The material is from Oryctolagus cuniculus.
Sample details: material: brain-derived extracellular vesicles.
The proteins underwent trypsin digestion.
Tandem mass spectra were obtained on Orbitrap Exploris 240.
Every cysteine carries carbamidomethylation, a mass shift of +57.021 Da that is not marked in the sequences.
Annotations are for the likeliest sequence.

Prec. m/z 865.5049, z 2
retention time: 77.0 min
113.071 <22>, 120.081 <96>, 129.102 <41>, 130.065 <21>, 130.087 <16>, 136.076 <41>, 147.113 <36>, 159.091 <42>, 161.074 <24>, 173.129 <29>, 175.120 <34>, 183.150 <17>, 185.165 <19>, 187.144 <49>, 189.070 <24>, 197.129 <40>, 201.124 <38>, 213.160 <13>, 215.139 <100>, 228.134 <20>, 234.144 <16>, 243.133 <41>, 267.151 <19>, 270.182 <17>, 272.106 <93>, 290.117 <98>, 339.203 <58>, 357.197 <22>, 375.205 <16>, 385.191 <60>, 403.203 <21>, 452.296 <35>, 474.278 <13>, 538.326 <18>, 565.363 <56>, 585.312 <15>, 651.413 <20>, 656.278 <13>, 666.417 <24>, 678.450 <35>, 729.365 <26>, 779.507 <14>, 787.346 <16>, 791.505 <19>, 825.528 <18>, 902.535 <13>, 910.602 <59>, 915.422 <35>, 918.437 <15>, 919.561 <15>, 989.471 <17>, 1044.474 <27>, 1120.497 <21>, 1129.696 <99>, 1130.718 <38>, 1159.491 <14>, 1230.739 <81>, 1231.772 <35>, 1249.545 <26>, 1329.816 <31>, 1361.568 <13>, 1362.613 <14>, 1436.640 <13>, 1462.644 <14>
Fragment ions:
147.113	y1
910.602	y8
243.133	b2
129.102	y1-H2O
130.087	y1-NH3
215.139	a2
136.076	immonium Y
Candidates, best first: {"EIVDSYLPVILDLIK": "60%"}
Observed mass: 1728.995 Da